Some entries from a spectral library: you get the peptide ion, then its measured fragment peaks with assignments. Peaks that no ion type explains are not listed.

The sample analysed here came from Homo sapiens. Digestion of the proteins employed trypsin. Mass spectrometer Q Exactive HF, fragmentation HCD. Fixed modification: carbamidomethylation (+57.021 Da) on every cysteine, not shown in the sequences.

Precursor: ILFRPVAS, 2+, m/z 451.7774
(106.050,15) = y1;(120.081,100) = F immonium;(143.118,13) = int. VA-CO;(159.077,3) = y2-H2O
(169.134,11) = int. PV-CO;(171.113,4) = int. VA;(177.087,4) = y2;(197.129,16) = int. PV
(199.181,65) = a2;(227.175,11) = b2;(233.165,45) = int. LF-CO;(258.145,3) = y3-H2O
(261.159,10) = int. LF;(268.165,7) = int. PVA;(276.155,10) = y3;(304.177,10) = int. FR
(373.209,10) = y4;(417.261,4) = int. LFR;(529.309,7) = y5;(658.368,7) = y6-H2O
(676.378,84) = y6;(698.469,10) = a6;(726.468,6) = b6;(769.508,10) = a7
(789.463,39) = y7;(797.507,3) = b7
ID confidence: 99%

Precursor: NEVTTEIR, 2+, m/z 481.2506
(102.056,48) = E immonium;(158.092,19) = y1-NH3;(175.119,69) = y1;(216.098,65) = a2
(226.083,21) = b2-H2O;(244.093,51) = b2;(271.176,16) = y2-NH3;(288.203,57) = y2
(343.162,14) = b3;(518.292,19) = y4;(619.340,100) = y5;(718.411,87) = y6
ID confidence: 99%

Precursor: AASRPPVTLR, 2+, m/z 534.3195
(112.087,16) = R-NH3 immonium;(115.087,39) = a2;(143.082,24) = b2;(158.093,13) = y1-NH3
(175.119,91) = y1;(187.144,4) = int. TL-CO;(202.119,6) = a3;(212.103,5) = b3-H2O
(215.139,3) = int. TL;(230.114,5) = b3;(271.176,5) = y2-NH3;(288.203,7) = y2
(294.181,4) = int. PPV;(341.716,28) = y6++;(358.221,5) = a4;(386.215,38) = b4
(411.252,3) = y7-NH3++;(525.316,17) = parent-H2O++;(585.373,13) = y5;(651.392,4) = a7
(664.418,4) = y6-H2O;(679.392,16) = b7;(682.425,100) = y6;(762.425,5) = b8-H2O
(780.439,18) = b8;(821.501,11) = y7-NH3;(865.527,16) = a9;(893.518,11) = b9
(908.532,15) = y8-NH3
ID confidence: 99%

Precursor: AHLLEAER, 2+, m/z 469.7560
(110.072,36) = H immonium;(175.119,39) = y1;(181.109,24) = a2;(209.103,100) = b2
(251.151,7) = int. HL;(322.187,22) = b3;(375.199,11) = y3;(504.241,10) = y4
(617.324,52) = y5;(730.411,82) = y6
ID confidence: 99%